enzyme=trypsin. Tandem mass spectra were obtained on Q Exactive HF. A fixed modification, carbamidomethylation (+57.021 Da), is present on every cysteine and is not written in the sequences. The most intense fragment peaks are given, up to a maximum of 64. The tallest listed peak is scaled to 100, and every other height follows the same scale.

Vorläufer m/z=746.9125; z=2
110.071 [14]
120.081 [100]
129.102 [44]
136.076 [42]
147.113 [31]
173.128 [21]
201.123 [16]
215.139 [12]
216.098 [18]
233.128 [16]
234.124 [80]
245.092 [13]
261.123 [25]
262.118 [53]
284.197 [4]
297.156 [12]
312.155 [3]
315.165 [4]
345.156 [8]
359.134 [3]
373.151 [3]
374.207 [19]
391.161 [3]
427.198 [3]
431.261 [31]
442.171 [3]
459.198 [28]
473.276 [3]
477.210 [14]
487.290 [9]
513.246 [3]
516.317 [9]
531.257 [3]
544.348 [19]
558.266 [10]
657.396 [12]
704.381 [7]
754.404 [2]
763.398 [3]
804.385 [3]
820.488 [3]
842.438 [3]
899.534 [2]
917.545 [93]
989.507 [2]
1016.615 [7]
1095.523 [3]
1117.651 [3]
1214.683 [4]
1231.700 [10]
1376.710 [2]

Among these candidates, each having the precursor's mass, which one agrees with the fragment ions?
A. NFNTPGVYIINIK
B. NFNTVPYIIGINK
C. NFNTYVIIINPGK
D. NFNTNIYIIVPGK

Option: B; peptide: NFNTVPYIIGINK. Ion types: b and y; matched: 6 for A, 10 for B, 6 for C and 6 for D.

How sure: confident, 99%
Peak labels: 120.081: imm F, 129.102: y(1)-H2O, 136.076: imm Y, 147.113: y(1), 173.128: internal TV-CO, 201.123: internal TV, 216.098: internal NT, 233.128: internal PY-CO, 234.124: a(2), 245.092: b(2)-NH3, 261.123: internal PY, 262.118: b(2), 284.197: internal IIG, 297.156: internal NTV-H2O, 315.165: internal NTV, 359.134: b(3)-NH3, 374.207: internal PYI, 431.261: y(4), 459.198: b(4)-H2O, 473.276: internal VPYI, 477.210: b(4), 487.290: internal PYII, 544.348: y(5), 558.266: b(5)-H2O, 657.396: internal PYIIGI, 820.488: y(7), 917.545: y(8), 1016.615: y(9), 1117.651: y(10), 1214.683: y(11)-NH3, 1231.700: y(11)